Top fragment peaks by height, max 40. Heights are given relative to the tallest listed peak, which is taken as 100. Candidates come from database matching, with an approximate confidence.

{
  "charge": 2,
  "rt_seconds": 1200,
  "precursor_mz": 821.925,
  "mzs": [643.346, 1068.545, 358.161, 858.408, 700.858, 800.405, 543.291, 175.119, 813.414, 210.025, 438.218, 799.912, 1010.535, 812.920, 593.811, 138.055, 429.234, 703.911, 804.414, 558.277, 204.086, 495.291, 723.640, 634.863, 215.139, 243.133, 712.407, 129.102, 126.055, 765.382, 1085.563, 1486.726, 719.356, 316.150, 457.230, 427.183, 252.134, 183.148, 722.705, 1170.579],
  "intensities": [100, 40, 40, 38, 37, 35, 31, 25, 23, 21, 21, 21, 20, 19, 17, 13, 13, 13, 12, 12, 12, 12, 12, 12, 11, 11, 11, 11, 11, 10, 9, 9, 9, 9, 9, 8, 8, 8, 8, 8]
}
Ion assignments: 175.119 -> y1 +R, 438.218 -> y7²⁺, 1085.563 -> y9 +PI, 543.291 -> y9²⁺, 593.811 -> y10²⁺ +T, 643.346 -> y11²⁺ +V, 700.858 -> y12²⁺ +D, 765.382 -> y13²⁺ +E, 243.133 -> b2 +IE, 358.161 -> b3 +D, 457.230 -> b4 +V, 558.277 -> b5 +T, 858.408 -> y7-NH3, 1068.545 -> y9-NH3, 215.139 -> a2, 429.234 -> a4, 812.920 -> precursor-H2O²⁺, 813.414 -> precursor-NH3²⁺, 316.150 -> int DVT
Candidates, best first: {"IEDVTPIPSD[Carbamidomethyl]STRR": "70%", "something else": "30%"}

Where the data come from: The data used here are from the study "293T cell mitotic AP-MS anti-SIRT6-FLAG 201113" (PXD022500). Derived from Homo sapiens. The study asks how SIRT6 and the anaphase-promoting complex (APC/C) regulate each other during mitosis. HEK293T cells stably expressing FLAG-tagged SIRT6 or an empty vector were arrested in mitosis with paclitaxel, and anti-FLAG immunoprecipitates were analysed by affinity purification mass spectrometry to find SIRT6 interaction partners. Recorded for this sample: strain: HEK293T; material: cells; treatment: paclitaxel (mitotic arrest); time: mitosis; medium: DMEM with 10% fetal bovine serum; extract: anti-FLAG immunoprecipitation, in-gel digest. Peptides were produced with trypsin as the protease. For these measurements the instrument was Q Exactive HF and fragmentation was done by HCD.